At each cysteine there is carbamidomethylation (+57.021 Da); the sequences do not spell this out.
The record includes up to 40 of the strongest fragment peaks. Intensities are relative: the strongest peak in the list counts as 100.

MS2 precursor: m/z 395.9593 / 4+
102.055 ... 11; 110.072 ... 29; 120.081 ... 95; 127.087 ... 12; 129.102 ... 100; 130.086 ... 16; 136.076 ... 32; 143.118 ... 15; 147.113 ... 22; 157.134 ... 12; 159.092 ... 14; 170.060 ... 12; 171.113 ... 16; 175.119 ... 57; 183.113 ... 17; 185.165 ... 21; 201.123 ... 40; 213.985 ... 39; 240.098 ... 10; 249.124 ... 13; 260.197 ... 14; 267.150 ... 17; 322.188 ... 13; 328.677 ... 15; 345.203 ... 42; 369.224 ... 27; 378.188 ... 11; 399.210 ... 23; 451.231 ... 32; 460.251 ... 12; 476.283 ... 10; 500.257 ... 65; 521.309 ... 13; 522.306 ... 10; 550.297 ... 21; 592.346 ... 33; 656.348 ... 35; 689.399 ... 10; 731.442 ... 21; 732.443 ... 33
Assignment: AIHEVFEVGVTSHR, probability 99%
Modified residues: none
Molecular formula: C70H109N21O21
Cleavages seen: 7 of 13
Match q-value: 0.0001
Taxon: Homo sapiens
Order taken from the database: A1-H3, F6-V8, G9-V10, S12-H13
Identified fragments:
imm E	102.055
imm H	110.072
imm F	120.081
a2	157.134
y1	175.119
b3	322.188
y6^2	328.677
y3	399.210
b4	451.231
y4	500.257
a5	522.306
b5	550.297
y6	656.348

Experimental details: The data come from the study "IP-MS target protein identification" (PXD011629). Recorded for this sample: material: SDS-PAGE gel band of immunoprecipitate; treatment: immunoprecipitation with monoclonal antibody; extract: antibody pull-down, in-gel digest. Digestion: trypsin. The technique used to fragment the peptides was HCD.